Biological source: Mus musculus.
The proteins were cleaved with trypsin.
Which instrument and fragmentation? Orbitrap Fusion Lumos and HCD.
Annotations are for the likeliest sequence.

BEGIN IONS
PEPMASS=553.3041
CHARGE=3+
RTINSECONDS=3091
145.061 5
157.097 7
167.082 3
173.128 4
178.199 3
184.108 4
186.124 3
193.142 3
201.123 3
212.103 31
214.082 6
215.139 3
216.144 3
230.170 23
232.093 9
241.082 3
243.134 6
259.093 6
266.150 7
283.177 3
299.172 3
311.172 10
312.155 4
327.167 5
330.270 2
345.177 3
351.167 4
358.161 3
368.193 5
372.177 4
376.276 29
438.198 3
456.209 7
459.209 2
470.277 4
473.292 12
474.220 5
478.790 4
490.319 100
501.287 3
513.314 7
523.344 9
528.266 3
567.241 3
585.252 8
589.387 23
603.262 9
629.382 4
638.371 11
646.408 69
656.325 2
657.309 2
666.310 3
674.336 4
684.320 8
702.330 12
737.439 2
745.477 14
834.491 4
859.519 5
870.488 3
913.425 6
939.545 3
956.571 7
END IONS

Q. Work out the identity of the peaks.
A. y1 +K[TMT6plex] at 376.276; y2 +N at 490.319; y3 +V at 589.387; y4 +G at 646.408; y5 +V at 745.477; y6 +N at 859.519; y7 +P at 956.571; y7++ at 478.790; b2 +SG at 145.061; b3 +S at 232.093; b4 +L at 345.177; b5 +E at 474.220; b6 +E at 603.262; b7 +V at 702.330; b9 +PN at 913.425; y2-NH3 at 473.292; y4-NH3 at 629.382; y7-NH3 at 939.545; y7-NH3++ at 470.277; b3-H2O at 214.082; b4-H2O at 327.167; b5-H2O at 456.209; b6-H2O at 585.252; b7-H2O at 684.320; a7 at 674.336; internal VG at 157.097; internal SL-CO at 173.128; internal PN-CO at 184.108; internal SL at 201.123; internal PN at 212.103; internal LE-CO at 215.139; internal EE-H2O at 241.082; internal LE at 243.134; internal EE at 259.093; internal VPN at 311.172; internal EEV at 358.161; internal PNVG at 368.193; internal LEE at 372.177; internal SLEE at 459.209; whole tag at 230.170

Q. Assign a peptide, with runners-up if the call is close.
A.
1) SGSLEEVPNVGVNK[TMT6plex] (prob. 99%)

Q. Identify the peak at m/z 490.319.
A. You are looking at y2 at m/z 490.319, which corresponds to the last 2 residues (NK), charge 1+.